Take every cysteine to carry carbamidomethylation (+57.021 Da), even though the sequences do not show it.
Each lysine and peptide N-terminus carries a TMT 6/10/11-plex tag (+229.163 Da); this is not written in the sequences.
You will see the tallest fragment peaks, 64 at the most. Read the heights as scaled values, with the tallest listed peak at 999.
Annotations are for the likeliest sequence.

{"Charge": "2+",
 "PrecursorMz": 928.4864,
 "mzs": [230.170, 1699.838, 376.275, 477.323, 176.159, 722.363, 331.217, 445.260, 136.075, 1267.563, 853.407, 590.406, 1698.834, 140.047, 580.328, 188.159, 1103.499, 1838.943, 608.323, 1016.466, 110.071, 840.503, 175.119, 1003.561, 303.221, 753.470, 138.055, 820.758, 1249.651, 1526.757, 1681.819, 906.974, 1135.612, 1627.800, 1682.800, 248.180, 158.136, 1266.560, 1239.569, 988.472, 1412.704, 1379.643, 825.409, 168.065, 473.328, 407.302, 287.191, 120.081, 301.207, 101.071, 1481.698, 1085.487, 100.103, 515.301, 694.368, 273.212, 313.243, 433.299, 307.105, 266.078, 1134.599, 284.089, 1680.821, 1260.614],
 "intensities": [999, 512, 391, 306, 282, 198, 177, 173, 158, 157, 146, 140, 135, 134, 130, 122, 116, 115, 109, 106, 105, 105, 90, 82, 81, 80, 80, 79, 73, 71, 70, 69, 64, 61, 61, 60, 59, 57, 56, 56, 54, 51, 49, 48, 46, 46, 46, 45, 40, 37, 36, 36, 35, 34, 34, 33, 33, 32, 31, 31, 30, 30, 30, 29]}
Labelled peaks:
ion	m/z
tag ion	230.17
y1	376.28
y2	477.32
b4	722.36
b1	331.22
b2	445.26
imm Y	136.08
b5	853.41
y3	590.41
a3	580.33
b7	1103.50
b3	608.32
b6	1016.47
y5	840.50
y6	1003.56
a1	303.22
y4	753.47
b8	1266.56
a6	988.47
b9	1379.64
a5	825.41
b7-H2O	1085.49
a4	694.37
y7	1134.60
Possible sequences: {"TNYNMYSYITK": 0.99}
PTMs: only the fixed ones
Calculated mass: 1854.9592 Da
Explained intensity: 55%
Backbone bonds with an ion: 10 of 10
Species: Nematostella vectensis
Observed mass: 1854.958 Da
Order not shown by the fragments: none

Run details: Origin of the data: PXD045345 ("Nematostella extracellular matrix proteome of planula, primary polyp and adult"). The sample material stems from Nematostella vectensis. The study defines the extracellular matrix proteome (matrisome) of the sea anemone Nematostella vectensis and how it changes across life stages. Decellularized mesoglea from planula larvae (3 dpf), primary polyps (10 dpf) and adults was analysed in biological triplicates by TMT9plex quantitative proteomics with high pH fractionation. Recorded for this sample: material: decellularized mesoglea (extracellular matrix). Proteolysis was carried out with trypsin. The mass spectrometer was Q Exactive.